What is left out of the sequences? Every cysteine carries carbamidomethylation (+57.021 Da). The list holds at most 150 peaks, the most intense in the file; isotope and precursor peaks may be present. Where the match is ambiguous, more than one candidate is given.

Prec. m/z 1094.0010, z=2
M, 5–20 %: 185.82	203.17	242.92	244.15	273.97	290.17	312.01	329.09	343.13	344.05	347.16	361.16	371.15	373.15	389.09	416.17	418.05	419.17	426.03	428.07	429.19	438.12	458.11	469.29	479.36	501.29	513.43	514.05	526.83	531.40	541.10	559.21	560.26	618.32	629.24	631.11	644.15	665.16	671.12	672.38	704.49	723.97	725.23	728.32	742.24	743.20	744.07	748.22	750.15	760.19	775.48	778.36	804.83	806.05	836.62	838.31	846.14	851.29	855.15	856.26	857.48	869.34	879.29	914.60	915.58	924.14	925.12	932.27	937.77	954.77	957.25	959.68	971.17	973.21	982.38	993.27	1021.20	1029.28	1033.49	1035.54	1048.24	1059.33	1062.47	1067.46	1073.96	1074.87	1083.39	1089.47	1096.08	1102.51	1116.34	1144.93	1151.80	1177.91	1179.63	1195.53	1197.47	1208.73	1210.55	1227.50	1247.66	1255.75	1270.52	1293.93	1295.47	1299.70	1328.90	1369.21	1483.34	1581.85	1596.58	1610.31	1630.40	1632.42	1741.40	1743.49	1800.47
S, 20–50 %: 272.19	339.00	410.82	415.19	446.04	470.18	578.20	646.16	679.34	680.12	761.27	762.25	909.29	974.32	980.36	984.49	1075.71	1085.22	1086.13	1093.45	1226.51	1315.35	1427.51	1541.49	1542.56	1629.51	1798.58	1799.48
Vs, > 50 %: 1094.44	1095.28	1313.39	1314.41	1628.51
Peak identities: 1313.39 y12, 1628.51 y15, 1314.41 y12 isotope, 679.34 y6, 578.20 y5, 1629.51 y15 isotope, 1541.49 y14, 1226.51 y11, 1798.58 y17, 761.27 b8, 646.16 b7, 1799.48 y17 isotope, 1542.56 y14 isotope, 980.36 y9, 415.19 y4, 446.04 b5, 371.15 b4-H2O, 389.09 b4, 879.29 y8, 559.21 b6, 541.10 b6-H2O, 1227.50 y11 isotope, 743.20 b8-H2O, 428.07 b5-H2O, 418.05 a5, 242.92 y2, 778.36 y7
Putative IDs:
- MASVGLSDISMDTTVTYATSH [0.99]
Mods: none
Chemical formula: C91H147N23O35S2
Precursor error: +0.1 ppm
Backbone bonds with an ion: 14 of 20
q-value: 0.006
Termini: one end was not made by the enzyme
Residues whose order the peaks leave open: M1-V4, M11-D12, A18-T19, S20-H21

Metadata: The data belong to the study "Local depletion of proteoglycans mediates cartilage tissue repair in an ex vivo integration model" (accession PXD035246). Species: Sus scrofa domesticus. Experimental condition: material: articular cartilage explant; medium: SILAC DMEM with 10% dialyzed FBS, heavy arginine and lysine. enzyme=trypsin. The peptide ions were fragmented by HCD; the mass spectrometer was Orbitrap Fusion Lumos. Low-resolution MS/MS; allow 0.5 m/z on fragment masses.